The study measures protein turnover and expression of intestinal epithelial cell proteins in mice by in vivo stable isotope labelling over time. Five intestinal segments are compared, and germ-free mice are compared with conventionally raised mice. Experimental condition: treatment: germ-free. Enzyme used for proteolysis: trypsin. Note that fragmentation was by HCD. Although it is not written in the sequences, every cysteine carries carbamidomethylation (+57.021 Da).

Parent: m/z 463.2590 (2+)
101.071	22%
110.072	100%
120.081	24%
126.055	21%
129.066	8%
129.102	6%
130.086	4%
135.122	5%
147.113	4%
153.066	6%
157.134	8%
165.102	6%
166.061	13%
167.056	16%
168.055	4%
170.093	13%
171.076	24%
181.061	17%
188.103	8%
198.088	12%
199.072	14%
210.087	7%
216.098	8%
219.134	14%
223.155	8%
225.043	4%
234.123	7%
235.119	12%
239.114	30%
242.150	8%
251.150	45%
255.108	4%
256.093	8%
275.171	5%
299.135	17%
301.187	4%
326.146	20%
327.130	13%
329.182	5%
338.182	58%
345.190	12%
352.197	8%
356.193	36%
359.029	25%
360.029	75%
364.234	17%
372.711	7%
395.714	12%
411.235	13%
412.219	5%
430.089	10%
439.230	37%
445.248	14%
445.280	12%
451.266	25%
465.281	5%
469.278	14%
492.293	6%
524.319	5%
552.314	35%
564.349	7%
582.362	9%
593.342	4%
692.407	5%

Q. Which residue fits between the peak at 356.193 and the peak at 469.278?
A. Subtraction gives 113.085, which matches the residue mass of leucine or isoleucine (L/I) (113.084).

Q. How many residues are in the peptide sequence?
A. Residue count: 9.

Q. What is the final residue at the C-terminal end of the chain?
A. It is valine (V).

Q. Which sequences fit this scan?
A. QSGAIIHTV [high, 99%]

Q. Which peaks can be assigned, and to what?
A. 101.07 a1, 110.07 imm(H), 129.07 int GA, 188.10 a2, 198.09 b2-H2O, 199.07 b2-NH3, 216.10 b2, 219.13 y2, 223.16 int IH-CO, 239.11 int HT, 242.15 int GAI, 251.15 int IH, 255.11 b3-H2O, 256.09 b3-NH3, 326.15 b4-H2O, 327.13 b4-NH3, 329.18 int SGAI, 338.18 y3-H2O, 345.19 b7-H2O++, 352.20 int IHT, 356.19 y3, 364.23 int IIH, 395.71 b8-H2O++, 439.23 b5-H2O, 451.27 y4-H2O, 465.28 int IIHT, 469.28 y4, 552.31 b6-H2O, 564.35 y5-H2O, 582.36 y5, 692.41 y7-H2O

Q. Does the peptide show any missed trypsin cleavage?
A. No.